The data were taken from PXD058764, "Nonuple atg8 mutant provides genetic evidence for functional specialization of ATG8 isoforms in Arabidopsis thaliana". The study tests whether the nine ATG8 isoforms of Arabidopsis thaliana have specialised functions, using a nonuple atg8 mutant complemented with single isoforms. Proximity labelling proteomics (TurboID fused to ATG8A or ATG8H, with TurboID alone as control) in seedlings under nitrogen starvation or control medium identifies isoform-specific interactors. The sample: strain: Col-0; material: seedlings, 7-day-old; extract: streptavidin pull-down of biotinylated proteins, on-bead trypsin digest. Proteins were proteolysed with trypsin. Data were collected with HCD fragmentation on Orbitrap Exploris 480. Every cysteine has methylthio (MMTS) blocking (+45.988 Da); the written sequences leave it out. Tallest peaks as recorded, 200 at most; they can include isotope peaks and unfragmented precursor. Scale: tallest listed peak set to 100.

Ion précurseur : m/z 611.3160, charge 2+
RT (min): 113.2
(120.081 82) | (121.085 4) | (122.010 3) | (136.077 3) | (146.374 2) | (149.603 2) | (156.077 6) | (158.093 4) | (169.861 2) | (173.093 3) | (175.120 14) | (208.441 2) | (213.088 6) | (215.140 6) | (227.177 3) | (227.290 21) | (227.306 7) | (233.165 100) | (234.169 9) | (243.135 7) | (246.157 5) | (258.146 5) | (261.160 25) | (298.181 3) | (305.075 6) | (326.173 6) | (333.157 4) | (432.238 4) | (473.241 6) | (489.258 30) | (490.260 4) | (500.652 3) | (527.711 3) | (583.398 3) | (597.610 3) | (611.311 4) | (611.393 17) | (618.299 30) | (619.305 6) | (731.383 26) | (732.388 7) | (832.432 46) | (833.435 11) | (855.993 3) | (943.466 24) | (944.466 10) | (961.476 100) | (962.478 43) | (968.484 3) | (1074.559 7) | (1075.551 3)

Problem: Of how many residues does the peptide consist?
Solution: Residue count: 10.

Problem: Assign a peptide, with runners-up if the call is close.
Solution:
* FIETLEGWAR, 0.99

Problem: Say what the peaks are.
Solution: 175.120 (y1) | 246.157 (y2) | 432.238 (y3) | 489.258 (y4) | 618.299 (y5) | 731.383 (y6) | 832.432 (y7) | 961.476 (y8) | 1074.559 (y9) | 261.160 (b2) | 158.093 (y1-17) | 943.466 (y8-18) | 473.241 (b4-18) | 233.165 (a2) | 215.140 (int(TL)) | 243.135 (int(IE)) | 120.081 (Imm-F) | 121.085 (Imm-F iso1) | 234.169 (a2 iso1) | 490.260 (y4 iso1) | 619.305 (y5 iso1) | 732.388 (y6 iso1) | 833.435 (y7 iso1) | 944.466 (y8-18 iso1) | 962.478 (y8 iso1)

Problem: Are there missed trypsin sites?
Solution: Count: 0.

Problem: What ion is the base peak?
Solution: m/z 233.165, ion a2, the first 2 residues (FI), charge 1+, minus CO.

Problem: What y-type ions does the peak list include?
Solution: y1, y2, y3, y4, y5, y6, y7, y8 and y9.

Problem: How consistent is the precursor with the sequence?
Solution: A theoretical m/z of 611.3168 puts the error at -1.2 ppm.